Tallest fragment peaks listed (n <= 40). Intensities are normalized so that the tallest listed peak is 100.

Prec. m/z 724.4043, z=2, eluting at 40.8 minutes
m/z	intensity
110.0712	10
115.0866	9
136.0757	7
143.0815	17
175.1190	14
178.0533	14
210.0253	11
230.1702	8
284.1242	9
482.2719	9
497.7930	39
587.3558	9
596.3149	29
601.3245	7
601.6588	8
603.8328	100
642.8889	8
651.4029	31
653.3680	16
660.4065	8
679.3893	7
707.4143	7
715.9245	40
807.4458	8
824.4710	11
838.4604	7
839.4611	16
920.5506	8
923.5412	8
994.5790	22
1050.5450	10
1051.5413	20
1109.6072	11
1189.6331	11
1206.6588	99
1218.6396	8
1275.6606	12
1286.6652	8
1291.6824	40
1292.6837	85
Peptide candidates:
1. AAVPDAVGK[TMTpro]C[Carbamidomethyl]R [0.99]
Formula: C55[13C]7H107N17[15N]2O18S
Precursor mass error: +0.2 ppm
Cleavages seen: 7 of 10
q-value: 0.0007
Identified fragments: y8++ = 603.8328, y8 = 1206.6588, y6++ = 497.7930, y6 = 994.5790, b2 = 143.0815, y9++ = 653.3680, y1 = 175.1190, y4 = 824.4710, y8-NH3 = 1189.6331, y7 = 1109.6072, a2 = 115.0866, int(PDA) = 284.1242, y4-NH3 = 807.4458, y5 = 923.5412

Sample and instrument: Species in the dataset: Acyrthosiphon pisum and Mus musculus. Proteolytic enzyme: trypsin. Fragmentation technique: HCD.